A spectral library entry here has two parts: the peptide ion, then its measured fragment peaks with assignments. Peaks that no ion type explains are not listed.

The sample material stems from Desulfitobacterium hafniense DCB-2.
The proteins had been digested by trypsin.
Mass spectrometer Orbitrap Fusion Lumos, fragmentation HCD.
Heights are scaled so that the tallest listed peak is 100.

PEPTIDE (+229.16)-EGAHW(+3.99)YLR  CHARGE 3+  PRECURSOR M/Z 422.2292
110.0720=100 "immonium H"; 112.0878=2 "immonium R-NH3"; 136.0767=15 "immonium Y"; 157.1096=1 "y1-H2O"; 158.0936=9 "y1-NH3"; 175.1202=39 "y1"; 230.1719=11 "cleaved tag"; 249.1616=12 "internal YL-CO"; 271.1785=13 "y2-NH3"; 277.1568=4 "internal YL"
288.2052=13 "y2"; 312.6714=5 "b4++"; 326.1525=2 "internal W(+3.99)Y-CO"; 328.1429=3 "internal HW(+3.99)"; 331.2206=7 "a1"; 354.1476=3 "internal W(+3.99)Y"; 359.2159=18 "b1"; 388.2428=8 "a2"; 389.7064=2 "y5++"; 407.7094=4 "b5++"
416.2377=71 "b2"; 434.2436=5 "y3-NH3"; 451.2699=39 "y3"; 459.2804=81 "a3"; 467.2328=2 "internal W(+3.99)YL"; 487.2756=91 "b3"; 624.3194=23 "y4-NH3"; 641.3468=30 "y4"; 778.4053=3 "y5"; 906.4643=2 "y7"
ID confidence: 0.90

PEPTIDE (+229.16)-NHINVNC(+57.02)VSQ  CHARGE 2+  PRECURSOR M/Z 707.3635
110.0719=16 "immonium H"; 133.0438=15 "immonium C(cam)"; 147.0773=14 "y1"; 186.1247=12 "internal NV-CO"; 214.1203=6 "internal NV"; 217.0833=12 "y2-NH3"; 230.1717=19 "cleaved tag"; 234.1100=30 "y2"; 275.0836=7 "internal NC(+57.02)"; 344.2158=31 "b1"
374.1543=5 "internal VNC(+57.02)"; 404.2397=18 "b5++"; 452.7484=6 "b6-NH3++"; 453.2805=23 "a2"; 461.2622=33 "b6++"; 481.2755=100 "b2"; 532.7650=8 "b7-NH3++"; 541.2786=10 "b7++"; 566.3658=7 "a3"; 594.3604=51 "b3"
807.4745=19 "b5"; 893.5234=6 "a6"; 921.5165=28 "b6"; 1053.5493=10 "a7"; 1081.5465=6 "b7"
ID confidence: 0.99

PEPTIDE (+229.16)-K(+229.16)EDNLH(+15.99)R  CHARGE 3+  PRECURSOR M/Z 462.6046
110.0720=9 "immonium H"; 112.0876=17 "immonium R-NH3"; 158.0934=60 "y1-NH3"; 175.1200=73 "y1"; 230.1716=68 "cleaved tag"; 294.2196=8 "b1++"; 311.1482=28 "y2-NH3"; 358.7415=8 "b2++"; 416.2550=100 "b3++"; 456.9315=10 "parent-NH3+++"
473.2769=70 "b4++"; 529.8196=24 "b5++"; 538.2769=14 "y4-NH3"; 555.3030=66 "y4"; 606.3460=14 "b6++"; 606.8464=16 "b6++ iso1"; 670.3303=16 "y5"; 799.3727=17 "y6"
ID confidence: 0.90

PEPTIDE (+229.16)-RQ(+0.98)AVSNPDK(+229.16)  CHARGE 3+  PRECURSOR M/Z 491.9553
230.1716=55 "cleaved tag"; 258.1625=12 "b2++"; 293.6812=16 "b3++"; 294.6835=33 "y3++"; 376.2786=71 "y1"; 377.7272=7 "b5-H2O++"; 386.7321=13 "b5++"; 435.2414=14 "b6-NH3++"; 443.7542=35 "b6++"; 473.2940=26 "y2-H2O"
486.2828=13 "parent-NH3+++"; 486.6151=16 "parent-NH3+++ iso1"; 498.2913=19 "b2-NH3"; 549.7945=18 "b8++"; 569.3287=41 "b3-NH3"; 586.3550=9 "b3"; 588.3597=100 "y3"; 657.4292=9 "a4"; 668.3977=20 "b4-NH3"; 685.4247=8 "b4"
702.4030=8 "y4"; 754.4456=9 "b5-H2O"; 755.4322=12 "b5-NH3"; 772.4576=13 "b5"; 789.4347=9 "y5"; 858.5047=12 "a6"; 869.4745=12 "b6-NH3"; 886.4999=35 "b6"; 1098.5800=7 "b8"
ID confidence: 0.99

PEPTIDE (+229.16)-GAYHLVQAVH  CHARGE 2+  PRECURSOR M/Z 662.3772
110.0719=82 "immonium H"; 136.0767=3 "immonium Y"; 156.0777=100 "y1"; 200.1040=5 "internal QA"; 228.1356=4 "internal VQ"; 230.1718=10 "cleaved tag"; 237.1360=5 "y2-H2O"; 251.1515=4 "internal HL"; 255.1465=11 "y2"; 287.1938=4 "b1"
299.1735=7 "internal VQA"; 326.1845=5 "y3"; 330.2360=8 "a2"; 341.2208=3 "internal LVQ"; 358.2314=14 "b2"; 386.2235=48 "b5++"; 435.7584=16 "b6++"; 437.2176=5 "y4-NH3"; 493.3005=19 "a3"; 499.7882=19 "b7++"
521.2957=73 "b3"; 535.3065=5 "b8++"; 630.3607=26 "a4"; 658.3555=79 "b4"; 743.4457=8 "a5"; 771.4400=38 "b5"; 842.5151=3 "a6"; 870.5082=28 "b6"; 970.5746=4 "a7"; 998.5679=24 "b7"
1069.6050=13 "b8"
ID confidence: 0.99